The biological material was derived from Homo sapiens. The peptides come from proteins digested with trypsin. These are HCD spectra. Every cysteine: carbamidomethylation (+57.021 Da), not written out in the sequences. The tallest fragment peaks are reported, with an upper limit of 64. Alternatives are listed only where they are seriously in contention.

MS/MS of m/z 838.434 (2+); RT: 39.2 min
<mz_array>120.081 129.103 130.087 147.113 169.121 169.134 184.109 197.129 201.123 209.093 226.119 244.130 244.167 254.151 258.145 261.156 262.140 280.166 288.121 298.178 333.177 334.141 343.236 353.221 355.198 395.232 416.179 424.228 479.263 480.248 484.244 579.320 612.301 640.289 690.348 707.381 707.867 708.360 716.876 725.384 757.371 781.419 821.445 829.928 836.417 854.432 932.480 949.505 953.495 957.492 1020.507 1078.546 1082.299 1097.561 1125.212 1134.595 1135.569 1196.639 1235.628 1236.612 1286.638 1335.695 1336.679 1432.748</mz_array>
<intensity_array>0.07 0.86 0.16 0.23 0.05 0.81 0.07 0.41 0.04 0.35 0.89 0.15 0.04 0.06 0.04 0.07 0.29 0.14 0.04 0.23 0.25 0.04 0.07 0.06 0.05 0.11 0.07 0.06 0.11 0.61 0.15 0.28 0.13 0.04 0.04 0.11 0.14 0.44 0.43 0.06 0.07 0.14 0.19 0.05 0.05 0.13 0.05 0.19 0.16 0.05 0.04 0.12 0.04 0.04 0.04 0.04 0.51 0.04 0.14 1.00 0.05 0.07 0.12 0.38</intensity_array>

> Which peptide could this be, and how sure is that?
{"DKPVTGEQIEVFAN[Deamidated]K": "99%"}

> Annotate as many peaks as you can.
y11 1236.612 | b2-H2O 226.119 | y1-H2O 129.103 | int PV-CO 169.134 | y4 480.248 | y10 1135.569 | y6 708.360 | y13++ 716.876 | int PV 197.129 | y13 1432.748 | y2 262.140 | y5 579.320 | y3 333.177 | y1 147.113 | int PVT 298.178 | y7 821.445 | y8 949.505 | y1-NH3 130.087 | b2 244.130 | int PVTGE 484.244 | int PVT-H2O 280.166 | b13++ 707.867 | int PVTGEQ 612.301 | y9 1078.546 | int TGEQ 416.179 | y12 1335.695 | imm(F) 120.081 | y8-NH3 932.480 | int PVTG 355.198 | precursor-NH3++ 829.928 | int VT 201.123 | b11 1196.639 | y6-H2O 690.348 | b10 1097.561 | int FAN[Deamidated] 334.141 | int VTG 258.145 | int TGE 288.121

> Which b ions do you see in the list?
b2, b10, b11 and b13.

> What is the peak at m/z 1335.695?
m/z: 1335.695 | Ion: y12 | Description: the last 12 residues (VTGEQIEVFANK), charge 1+